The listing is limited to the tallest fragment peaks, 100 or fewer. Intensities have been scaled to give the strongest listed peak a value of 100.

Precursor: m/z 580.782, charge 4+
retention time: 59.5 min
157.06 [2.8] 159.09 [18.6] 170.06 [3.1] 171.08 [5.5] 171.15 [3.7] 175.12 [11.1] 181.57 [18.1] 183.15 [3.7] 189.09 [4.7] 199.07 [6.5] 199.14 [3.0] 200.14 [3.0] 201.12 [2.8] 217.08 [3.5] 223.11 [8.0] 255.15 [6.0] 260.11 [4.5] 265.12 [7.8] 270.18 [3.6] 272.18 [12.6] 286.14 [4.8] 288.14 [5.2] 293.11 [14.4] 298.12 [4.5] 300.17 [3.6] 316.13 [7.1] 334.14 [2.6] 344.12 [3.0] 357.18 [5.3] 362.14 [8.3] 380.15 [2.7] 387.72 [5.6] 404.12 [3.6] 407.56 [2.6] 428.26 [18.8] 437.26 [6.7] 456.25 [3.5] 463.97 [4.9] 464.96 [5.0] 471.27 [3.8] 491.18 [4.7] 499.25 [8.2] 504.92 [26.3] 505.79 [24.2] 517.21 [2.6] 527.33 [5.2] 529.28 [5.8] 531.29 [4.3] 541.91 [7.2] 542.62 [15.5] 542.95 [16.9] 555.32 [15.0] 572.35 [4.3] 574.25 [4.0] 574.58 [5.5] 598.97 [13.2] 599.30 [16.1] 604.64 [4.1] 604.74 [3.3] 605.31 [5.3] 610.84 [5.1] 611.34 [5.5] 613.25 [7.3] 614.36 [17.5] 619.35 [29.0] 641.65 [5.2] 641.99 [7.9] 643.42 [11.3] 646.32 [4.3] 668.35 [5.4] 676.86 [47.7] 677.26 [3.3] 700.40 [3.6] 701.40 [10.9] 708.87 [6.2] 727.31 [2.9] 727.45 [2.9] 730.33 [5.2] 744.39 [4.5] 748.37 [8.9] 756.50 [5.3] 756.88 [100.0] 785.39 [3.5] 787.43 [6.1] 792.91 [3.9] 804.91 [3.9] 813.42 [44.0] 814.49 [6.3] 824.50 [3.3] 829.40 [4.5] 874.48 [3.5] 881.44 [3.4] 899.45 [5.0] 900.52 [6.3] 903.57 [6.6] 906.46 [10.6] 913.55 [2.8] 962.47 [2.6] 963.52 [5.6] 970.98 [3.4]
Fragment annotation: 175.12 y1+; 471.27 y4+; 387.72 y6++; 437.26 y7++; 505.79 y8++; 555.32 y9++; 619.35 y10++; 676.86 y11++; 756.88 y12++; 504.92 y12+++; 813.42 y13++; 542.62 y13+++; 906.46 y14++; 604.64 y14+++; 970.98 y15++; 217.08 b2+; 380.15 b3+; 610.84 y10-NH3++; 668.35 y11-NH3++; 748.37 y12-NH3++; 804.91 y13-NH3++; 962.47 y15-NH3++; 199.07 b2-H2O+; 362.14 b3-H2O+; 491.18 b4-H2O+; 677.26 b5-H2O+; 189.09 a2+; 265.12 int(YE-CO); 272.18 int(WL-CO); 288.14 int(EW-CO); 293.11 int(YE); 298.12 int(EW-H2O); 300.17 int(WL); 316.13 int(EW); 404.12 int(C[+57.0215]DQ); 517.21 int(LC[+57.0215]DQ); 159.09 imm(W); 542.95 y13+++ isotope; 611.34 y10-NH3++ isotope
Candidate: ESYEWLC[+57.0215]DQVHVFRPAQR, almost certain, 99%
Mods: carbamidomethylation on C7
Molecular formula: C103H150N30O30S
Calculated monoisotopic mass: 2319.0855 Da
Share of listed intensity explained: 59%
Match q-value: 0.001
Source protein: Glutamine--tRNA ligase (GLN4, P13188)

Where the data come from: The analysed material came from Saccharomyces cerevisiae. Conditions of this sample: material: cells; medium: medium lacking leucine and uracil. Proteins were proteolysed with trypsin. MS instrument: Orbitrap Eclipse | fragmentation: HCD.